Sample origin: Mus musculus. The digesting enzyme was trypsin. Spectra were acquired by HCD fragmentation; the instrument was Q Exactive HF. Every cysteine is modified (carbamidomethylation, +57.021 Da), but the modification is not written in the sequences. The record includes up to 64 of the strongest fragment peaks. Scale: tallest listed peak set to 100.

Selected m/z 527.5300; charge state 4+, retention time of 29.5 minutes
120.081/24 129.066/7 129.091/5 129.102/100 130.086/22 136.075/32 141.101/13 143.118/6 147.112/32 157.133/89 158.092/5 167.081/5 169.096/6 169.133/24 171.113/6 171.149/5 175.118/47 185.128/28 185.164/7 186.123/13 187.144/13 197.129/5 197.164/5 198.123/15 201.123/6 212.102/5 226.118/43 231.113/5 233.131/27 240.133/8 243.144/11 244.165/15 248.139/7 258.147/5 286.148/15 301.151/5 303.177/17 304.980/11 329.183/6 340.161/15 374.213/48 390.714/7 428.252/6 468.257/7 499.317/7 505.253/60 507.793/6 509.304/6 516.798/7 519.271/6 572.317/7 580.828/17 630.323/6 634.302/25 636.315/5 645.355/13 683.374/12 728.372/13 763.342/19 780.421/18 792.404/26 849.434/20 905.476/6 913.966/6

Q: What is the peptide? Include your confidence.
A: ALPQNKPRPLTQEEMAQR, 99%

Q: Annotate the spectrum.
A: 157.133 -> a2, 158.092 -> y1-NH3, 175.118 -> y1, 185.128 -> b2, 286.148 -> y2-NH3, 303.177 -> y2, 340.161 -> int(PQN), 374.213 -> y3, 468.257 -> int(PQNK), 505.253 -> y4, 634.302 -> y5, 728.372 -> y12++, 763.342 -> y6, 849.434 -> y14++

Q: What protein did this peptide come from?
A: Elongation factor-like GTPase 1 (Efl1, Q8C0D5), residues 424 to 441.

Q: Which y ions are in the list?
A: y1, y2, y3, y4, y5, y6, y12 and y14.

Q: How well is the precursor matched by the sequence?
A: Theoretical m/z 527.5324; mass error -4.5 ppm.